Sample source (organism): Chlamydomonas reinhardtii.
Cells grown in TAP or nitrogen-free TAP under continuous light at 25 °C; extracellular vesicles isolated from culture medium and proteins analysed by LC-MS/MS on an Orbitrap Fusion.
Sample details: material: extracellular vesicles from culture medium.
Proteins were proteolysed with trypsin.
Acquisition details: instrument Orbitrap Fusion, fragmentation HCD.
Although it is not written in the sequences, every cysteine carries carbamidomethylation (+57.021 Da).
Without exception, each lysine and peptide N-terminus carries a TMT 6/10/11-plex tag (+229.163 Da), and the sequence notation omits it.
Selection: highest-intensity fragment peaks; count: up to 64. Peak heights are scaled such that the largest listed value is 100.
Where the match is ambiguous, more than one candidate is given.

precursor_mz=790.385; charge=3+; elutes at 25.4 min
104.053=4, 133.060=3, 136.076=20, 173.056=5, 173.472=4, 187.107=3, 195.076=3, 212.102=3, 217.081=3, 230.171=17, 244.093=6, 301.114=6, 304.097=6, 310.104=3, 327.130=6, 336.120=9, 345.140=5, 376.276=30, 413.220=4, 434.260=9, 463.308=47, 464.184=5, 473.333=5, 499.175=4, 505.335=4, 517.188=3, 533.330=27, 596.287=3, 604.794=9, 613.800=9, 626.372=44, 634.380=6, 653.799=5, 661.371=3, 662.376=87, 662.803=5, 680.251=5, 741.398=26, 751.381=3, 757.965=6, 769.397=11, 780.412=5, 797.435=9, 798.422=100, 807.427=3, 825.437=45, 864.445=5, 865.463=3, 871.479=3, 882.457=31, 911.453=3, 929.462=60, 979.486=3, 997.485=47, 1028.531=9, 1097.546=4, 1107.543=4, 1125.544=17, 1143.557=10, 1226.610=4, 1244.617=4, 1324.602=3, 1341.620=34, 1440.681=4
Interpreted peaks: immonium M at 104.053, immonium Y at 136.076, int. GD at 173.056, int. TD at 217.081, whole tag at 230.171, int. DQ at 244.093, int. GDQ at 301.114, int. MGD at 304.097, int. DQT-H2O at 327.130, int. YGD at 336.120, int. DQT at 345.140, y1 at 376.276, b2 at 434.260, y2 at 463.308, a3 at 505.335, b3 at 533.330, y9-H2O^2 at 613.800, y3 at 626.372, a4 at 634.380, b4 at 662.376, y4 at 741.398, y5-H2O at 780.412, y5 at 798.422, b5-H2O at 807.427, b5 at 825.437, b6-H2O at 864.445, b6 at 882.457, y6-H2O at 911.453, y6 at 929.462, b7 at 997.485, y7 at 1028.531, a8 at 1097.546, b8-H2O at 1107.543, b8 at 1125.544, y8 at 1143.557, b10-NH3 at 1324.602, b10 at 1341.620, b11 at 1440.681
Sequences that fit: {"GFVEYGDQTDVMGDYSK": "very high"}
Formula: C99[13C]8H159N21[15N]2O35S
Calculated monoisotopic mass: 2368.1299 Da
Matched intensity: 87%
Bond coverage: 15 of 16
Stretches of unproven order: G1-F2